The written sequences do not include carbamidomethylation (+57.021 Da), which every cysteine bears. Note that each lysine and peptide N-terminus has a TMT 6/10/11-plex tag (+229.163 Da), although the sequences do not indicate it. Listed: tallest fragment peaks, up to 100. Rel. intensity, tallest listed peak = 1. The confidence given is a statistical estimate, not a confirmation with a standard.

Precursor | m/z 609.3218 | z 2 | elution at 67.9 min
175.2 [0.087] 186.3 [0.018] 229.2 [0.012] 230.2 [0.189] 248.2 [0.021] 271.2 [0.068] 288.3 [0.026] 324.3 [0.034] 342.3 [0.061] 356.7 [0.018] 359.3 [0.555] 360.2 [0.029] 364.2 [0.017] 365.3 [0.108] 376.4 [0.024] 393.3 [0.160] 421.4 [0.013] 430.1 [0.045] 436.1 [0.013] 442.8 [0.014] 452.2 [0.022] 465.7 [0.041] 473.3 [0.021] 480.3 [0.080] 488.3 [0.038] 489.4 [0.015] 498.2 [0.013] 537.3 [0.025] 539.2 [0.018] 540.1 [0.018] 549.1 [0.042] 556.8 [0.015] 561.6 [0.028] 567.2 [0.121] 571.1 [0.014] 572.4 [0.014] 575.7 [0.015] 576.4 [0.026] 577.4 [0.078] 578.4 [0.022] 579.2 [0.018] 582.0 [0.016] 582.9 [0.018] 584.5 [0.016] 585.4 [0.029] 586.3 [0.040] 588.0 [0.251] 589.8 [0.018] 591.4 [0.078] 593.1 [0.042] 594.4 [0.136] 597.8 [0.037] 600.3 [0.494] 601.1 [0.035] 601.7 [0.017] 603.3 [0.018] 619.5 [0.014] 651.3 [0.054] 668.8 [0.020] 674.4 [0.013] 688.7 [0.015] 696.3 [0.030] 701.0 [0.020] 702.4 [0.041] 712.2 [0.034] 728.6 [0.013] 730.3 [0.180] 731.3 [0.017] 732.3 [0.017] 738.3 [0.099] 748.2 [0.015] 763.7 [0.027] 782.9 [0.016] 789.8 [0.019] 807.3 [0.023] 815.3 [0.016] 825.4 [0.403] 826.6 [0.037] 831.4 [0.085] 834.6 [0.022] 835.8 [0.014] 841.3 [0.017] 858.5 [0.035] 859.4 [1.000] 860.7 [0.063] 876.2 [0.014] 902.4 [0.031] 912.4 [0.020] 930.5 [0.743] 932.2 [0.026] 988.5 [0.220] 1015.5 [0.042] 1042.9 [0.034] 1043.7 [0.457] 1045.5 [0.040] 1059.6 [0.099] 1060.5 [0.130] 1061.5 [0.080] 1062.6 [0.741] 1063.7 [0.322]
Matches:
* YSSYEALR 0.99
PTMs: only the fixed ones
Calculated monoisotopic mass: 1216.6291 Da
Precursor error: -0.0 ppm
Bonds covered: 7 of 7
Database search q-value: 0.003
Protein match: E3 ubiquitin-protein ligase HERC2 (PAPYR_6903, A0ABQ8UH86)
Labelled peaks: 175.2: y1, 288.3: y2, 359.3: y3, 488.3: y4, 651.3: y5, 738.3: y6, 825.4: y7, 393.3: b1, 480.3: b2, 567.2: b3, 730.3: b4, 859.4: b5, 930.5: b6, 1043.7: b7, 271.2: y2-NH3, 342.3: y3-NH3, 807.3: y7-H2O, 365.3: a1, 831.4: a5, 902.4: a6, 1015.5: a7, 600.3: prec-H2O^2, 360.2: y3 iso1, 489.4: y4 iso1, 731.3: b4 iso1

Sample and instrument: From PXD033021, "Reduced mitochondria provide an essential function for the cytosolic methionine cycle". The biological material was derived from Paratrimastix pyriformis. Sample conditions: material: cells; tmt channels: differential centrifugation subcellular fractions (LOPIT). Protein cleavage by trypsin. Fragmentation: CID; instrument: Orbitrap Fusion. Fragment tolerance: 0.5 m/z.